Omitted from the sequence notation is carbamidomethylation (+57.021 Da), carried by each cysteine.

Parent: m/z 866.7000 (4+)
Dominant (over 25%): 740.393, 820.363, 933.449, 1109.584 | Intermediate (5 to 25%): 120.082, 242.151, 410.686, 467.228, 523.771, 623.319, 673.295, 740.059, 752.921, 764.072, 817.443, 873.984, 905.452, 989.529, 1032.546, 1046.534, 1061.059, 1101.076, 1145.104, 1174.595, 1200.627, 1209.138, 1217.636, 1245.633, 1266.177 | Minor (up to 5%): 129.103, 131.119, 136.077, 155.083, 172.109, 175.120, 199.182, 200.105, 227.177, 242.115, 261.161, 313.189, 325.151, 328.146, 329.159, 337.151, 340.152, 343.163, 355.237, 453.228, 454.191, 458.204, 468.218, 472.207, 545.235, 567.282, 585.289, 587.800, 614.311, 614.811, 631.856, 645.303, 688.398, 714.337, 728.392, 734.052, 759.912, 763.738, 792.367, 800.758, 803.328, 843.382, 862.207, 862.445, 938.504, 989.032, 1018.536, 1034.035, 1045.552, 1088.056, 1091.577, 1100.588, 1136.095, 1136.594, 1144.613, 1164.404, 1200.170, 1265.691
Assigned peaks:
175.120	y1
631.856	y11^2
688.398	y12^2
752.921	y13^2
817.443	y14^2
873.984	y15^2
938.504	y16^2
989.032	y17^2
1032.546	y18^2
1061.059	y19^2
1109.584	y20^2
740.059	y20^3
1145.104	y21^2
763.738	y21^3
1209.138	y22^2
1045.552	y28^3
329.159	b3
458.204	b4
545.235	b5
673.295	b6
337.151	b6^2
820.363	b7
410.686	b7^2
933.449	b8
467.228	b8^2
1046.534	b9
523.771	b9^2
1174.595	b10
587.800	b10^2
1245.633	b11
623.319	b11^2
1100.588	y20-18^2
1101.076	y20-17^2
1136.095	y21-18^2
1136.594	y21-17^2
1200.627	y22-17^2
328.146	b6-18^2
614.311	b11-18^2
614.811	b11-17^2
645.303	a6
792.367	a7
905.452	a8
1018.536	a9
1217.636	a11
155.083	int. PG
172.109	int. QA-28
199.182	int. LL-28
200.105	int. QA
227.177	int. LL
242.115	int. PGS
242.151	int. LQ
261.161	int. FL
313.189	int. LQA
343.163	int. PGST
355.237	int. LLQ
472.207	int. PGSTE
585.289	int. PGSTEL
120.082	imm F
136.077	imm Y
740.393	y20^3 13C
764.072	y21^3 13C
989.529	y17^2 13C
Sequence: RGDESQFLLQAPGSTELEELTVQVARVYNGR picked at isotope +1
Assignment confidence: fairly high, 90%
Formula: C149H240N44O51
Calculated mass: 3461.7539 Da
Share of listed intensity explained: 92%
Backbone bonds with an ion: 19 of 30
Protein's organism: Homo sapiens
Measured neutral mass: 3462.771 Da (M+1 peak)

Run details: Sample from Homo sapiens. Cleavage enzyme: trypsin. The technique used to fragment the peptides was HCD.